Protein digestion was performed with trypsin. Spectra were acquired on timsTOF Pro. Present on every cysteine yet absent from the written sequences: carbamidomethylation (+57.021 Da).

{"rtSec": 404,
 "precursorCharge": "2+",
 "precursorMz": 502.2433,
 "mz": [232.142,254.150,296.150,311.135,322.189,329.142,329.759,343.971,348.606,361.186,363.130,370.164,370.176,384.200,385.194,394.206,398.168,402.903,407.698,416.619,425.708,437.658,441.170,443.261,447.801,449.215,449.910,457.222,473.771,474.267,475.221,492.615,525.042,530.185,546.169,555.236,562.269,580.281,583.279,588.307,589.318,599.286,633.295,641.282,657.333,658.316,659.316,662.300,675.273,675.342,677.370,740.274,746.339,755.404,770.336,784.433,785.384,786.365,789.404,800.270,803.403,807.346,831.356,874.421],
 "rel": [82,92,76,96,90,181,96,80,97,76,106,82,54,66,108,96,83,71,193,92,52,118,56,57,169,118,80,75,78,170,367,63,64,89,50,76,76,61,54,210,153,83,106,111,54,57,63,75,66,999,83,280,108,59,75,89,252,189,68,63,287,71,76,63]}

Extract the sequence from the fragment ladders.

Given a precursor m/z of 502.2433 and a charge of 2+, the neutral mass equals 1002.472 Da.

Reading from the C-terminal end, the y series starts at water plus a proton (19.018):
y2 232.142: +213.124 = a gap consistent with G + R, or N + V
y3 361.186: +129.044 = E
y4 475.221: +114.035 = N
y5 588.307: +113.086 = L/I
y6 675.342: +87.035 = S
y7 803.403: +128.061 = Q
y8 874.421: +71.018 = A
The whole peptide (MH+) lies 129.06 above the last y ion, matching E

Sequence with mass gaps: EAQSLNE{213.124}. Read L as L or I.

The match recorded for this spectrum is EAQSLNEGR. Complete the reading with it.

Gap 213.124 -> GR (213.123)
Calculated mass 1002.473 Da; observed 1002.472 Da.

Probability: 99%
Assignments: 232.14 = y2, 311.14 = b3-H2O, 329.14 = b3, 361.19 = y3, 398.17 = b4-H2O, 457.22 = y4-H2O, 475.22 = y4, 588.31 = y5, 657.33 = y6-H2O, 658.32 = y6-NH3, 675.34 = y6, 785.38 = y7-H2O, 786.37 = y7-NH3, 803.40 = y7, 874.42 = y8